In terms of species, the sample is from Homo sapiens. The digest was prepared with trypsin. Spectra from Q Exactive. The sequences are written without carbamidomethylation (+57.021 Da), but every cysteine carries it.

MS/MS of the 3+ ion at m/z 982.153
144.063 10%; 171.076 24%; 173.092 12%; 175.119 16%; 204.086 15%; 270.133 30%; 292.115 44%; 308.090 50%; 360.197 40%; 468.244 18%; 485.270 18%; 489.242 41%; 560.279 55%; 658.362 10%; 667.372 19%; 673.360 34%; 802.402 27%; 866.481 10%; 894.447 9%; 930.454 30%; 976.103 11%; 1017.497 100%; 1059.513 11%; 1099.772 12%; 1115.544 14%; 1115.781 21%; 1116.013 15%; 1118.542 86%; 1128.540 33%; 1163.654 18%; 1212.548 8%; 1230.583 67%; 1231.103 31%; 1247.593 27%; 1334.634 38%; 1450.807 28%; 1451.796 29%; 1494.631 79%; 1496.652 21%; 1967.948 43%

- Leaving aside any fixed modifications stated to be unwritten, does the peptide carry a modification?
  The answer is no.

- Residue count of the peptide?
  The peptide is 27 residues long.

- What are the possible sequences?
  TAVNVPRQPTVTSVCSETSQELAEGQR - 0.99

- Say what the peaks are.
  y9 = 1017.497 | y10 = 1118.542 | y13 = 1494.631 | y22++ = 1230.583 | y5 = 560.279 | y4 = 489.242 | y3 = 360.197 | y12 = 1334.634 | y6 = 673.360 | y8 = 930.454 | b14 = 1450.807 | y11 = 1247.593 | y7 = 802.402 | b13-H2O++ = 667.372 | b5-NH3 = 468.244 | b11 = 1163.654 | b5 = 485.270 | y1 = 175.119 | b2 = 173.092 | b8 = 866.481